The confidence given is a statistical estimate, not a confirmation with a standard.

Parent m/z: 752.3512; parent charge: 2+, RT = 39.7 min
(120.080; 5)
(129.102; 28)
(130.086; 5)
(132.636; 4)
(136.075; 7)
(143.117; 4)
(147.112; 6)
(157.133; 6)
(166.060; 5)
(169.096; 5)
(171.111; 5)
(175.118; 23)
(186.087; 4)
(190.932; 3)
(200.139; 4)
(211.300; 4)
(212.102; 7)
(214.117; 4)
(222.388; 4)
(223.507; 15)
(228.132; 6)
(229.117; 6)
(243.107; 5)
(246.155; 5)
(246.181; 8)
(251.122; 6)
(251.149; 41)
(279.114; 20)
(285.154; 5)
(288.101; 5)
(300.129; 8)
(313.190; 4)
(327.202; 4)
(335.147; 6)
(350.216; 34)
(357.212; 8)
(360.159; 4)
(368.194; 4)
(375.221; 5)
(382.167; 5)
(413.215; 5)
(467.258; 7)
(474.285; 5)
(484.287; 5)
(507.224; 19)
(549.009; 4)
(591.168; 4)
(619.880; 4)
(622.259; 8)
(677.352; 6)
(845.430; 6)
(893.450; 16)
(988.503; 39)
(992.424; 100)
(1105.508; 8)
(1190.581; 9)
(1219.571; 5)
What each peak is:
y1	175.118
y2	335.147
y5	622.259
y8	992.424
y9	1105.508
b3	285.154
b4-NH3	382.167
a2	129.102
int GQN	300.129
int GQNL	413.215
Leading candidate: VGQNLPLC[Carbamidomethyl]GTEC[Carbamidomethyl]R (prob. 0.99)
Modified residues: carbamidomethylation on C8 and carbamidomethylation on C12 | Error: -6.1 ppm | Bonds covered: 6 of 12 | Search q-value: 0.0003 | Protein match: Protein AAR2 homolog (Aar2, Q9D2V5) | Measured neutral mass: 1502.688 Da

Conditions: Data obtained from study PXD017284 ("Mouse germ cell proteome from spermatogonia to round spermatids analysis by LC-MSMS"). The sample was taken from Mus musculus. Conditions of this sample: material: male germ cells; fraction: fraction 2. Proteins were cut into peptides with trypsin. The peptide ions were fragmented by HCD; the mass spectrometer was Q Exactive HF.